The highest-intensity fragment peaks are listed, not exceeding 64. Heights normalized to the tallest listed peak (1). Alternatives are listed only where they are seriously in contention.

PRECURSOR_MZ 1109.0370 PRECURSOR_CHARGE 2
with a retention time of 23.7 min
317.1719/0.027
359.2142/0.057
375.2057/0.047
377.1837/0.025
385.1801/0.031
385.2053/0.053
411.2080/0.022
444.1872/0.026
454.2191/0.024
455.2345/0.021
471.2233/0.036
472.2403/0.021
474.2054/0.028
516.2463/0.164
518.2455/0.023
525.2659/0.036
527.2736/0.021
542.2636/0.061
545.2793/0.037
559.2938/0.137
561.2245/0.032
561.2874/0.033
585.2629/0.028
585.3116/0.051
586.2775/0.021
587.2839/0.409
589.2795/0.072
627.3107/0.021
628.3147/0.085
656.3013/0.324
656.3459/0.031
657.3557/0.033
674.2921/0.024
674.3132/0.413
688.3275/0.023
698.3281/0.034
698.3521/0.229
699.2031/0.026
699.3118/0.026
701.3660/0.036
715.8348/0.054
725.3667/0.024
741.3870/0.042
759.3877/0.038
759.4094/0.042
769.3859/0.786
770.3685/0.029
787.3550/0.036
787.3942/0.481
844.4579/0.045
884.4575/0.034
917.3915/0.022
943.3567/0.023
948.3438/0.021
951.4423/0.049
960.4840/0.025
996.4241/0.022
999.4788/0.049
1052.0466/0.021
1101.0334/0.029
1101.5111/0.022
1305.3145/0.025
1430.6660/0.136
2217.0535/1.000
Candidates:
1. AMLEAASLPQDMDDAGLLMPK - 90%
Mods: none; Precursor error: +3.0 ppm; Intensity explained: 69%; Backbone bonds with an ion: 8 of 20; Protein: Catalase (Amuc_2070, B2UPA8); Position in protein: 701-721; Protein's organism: Akkermansia muciniphila
Fragment ions:
| m/z | ion |
|---|---|
| 375.2057 | y3 |
| 385.2053 | int LEAA |
| 516.2463 | b5 |
| 587.2839 | b6 |
| 656.3013 | b7-H2O |
| 674.3132 | b7 |
| 715.8348 | y13++ |
| 759.4094 | a8 |
| 769.3859 | b8-H2O |
| 787.3942 | b8 |
| 844.4579 | y8 |
| 884.4575 | b9 |
| 951.4423 | y18++ |
| 999.4788 | y19-NH3++ |
| 1430.6660 | y13 |
| 2217.0535 | prec |

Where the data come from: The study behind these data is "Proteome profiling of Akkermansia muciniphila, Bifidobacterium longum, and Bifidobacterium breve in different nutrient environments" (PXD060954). Species sampled: Akkermansia muciniphila ATCC BAA-835. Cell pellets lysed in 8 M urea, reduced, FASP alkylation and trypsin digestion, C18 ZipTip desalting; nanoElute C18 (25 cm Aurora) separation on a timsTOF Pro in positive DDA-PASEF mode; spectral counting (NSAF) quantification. Experimental condition: strain: ATCC BAA-835; treatment: monoculture; medium: BHI base medium; material: cell pellet; time: 24 h. Peptides were generated by digestion with trypsin. Mass spectrometer used: timsTOF Pro.